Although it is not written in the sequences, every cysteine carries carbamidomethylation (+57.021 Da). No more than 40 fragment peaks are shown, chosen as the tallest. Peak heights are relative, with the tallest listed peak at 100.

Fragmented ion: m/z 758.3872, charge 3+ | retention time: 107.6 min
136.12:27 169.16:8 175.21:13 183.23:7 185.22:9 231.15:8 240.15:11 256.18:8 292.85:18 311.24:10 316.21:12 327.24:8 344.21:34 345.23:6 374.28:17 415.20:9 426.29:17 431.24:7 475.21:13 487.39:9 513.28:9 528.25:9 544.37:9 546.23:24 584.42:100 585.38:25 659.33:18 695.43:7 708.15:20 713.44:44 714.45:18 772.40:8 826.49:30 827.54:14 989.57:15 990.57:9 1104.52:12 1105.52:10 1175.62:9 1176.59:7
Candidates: {"DDLMALLSPAAADYLEPIAQR": "likely, 65%", "DDLMALLSPAAADYLEPLAQR": "long shot, 30%"}
The sequence fits with Ile and with Leu.
Precursor neutral mass: 2272.140 Da
Fragment assignments, assuming the first:
m/z 584.42: y5
m/z 713.44: y6
m/z 344.21: b3
m/z 826.49: y7
m/z 136.12: immonium Y
m/z 546.23: b5
m/z 708.15: y13++
m/z 714.45: y6 isotope
m/z 292.85: y5++
m/z 659.33: b6 or y12++
m/z 374.28: y3
m/z 989.57: y8
m/z 827.54: y7 isotope
m/z 175.21: y1
m/z 475.21: b4
m/z 316.21: a3
m/z 1104.52: y9
m/z 1105.52: y9 isotope
m/z 990.57: y8 isotope
m/z 487.39: y4
m/z 528.25: b5-H2O
m/z 1175.62: y10
m/z 231.15: b2
m/z 327.24: b3-NH3
m/z 772.40: b7
m/z 1176.59: y10 isotope
m/z 695.43: y6-H2O

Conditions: Recorded for this sample: organism: Salmonella enterica serovar Typhimurium; material: cells; medium: M9CA medium with glucose. Cleaved with trypsin. Acquired on Orbitrap Fusion Lumos. Expect fragment mass errors of up to 0.5 m/z.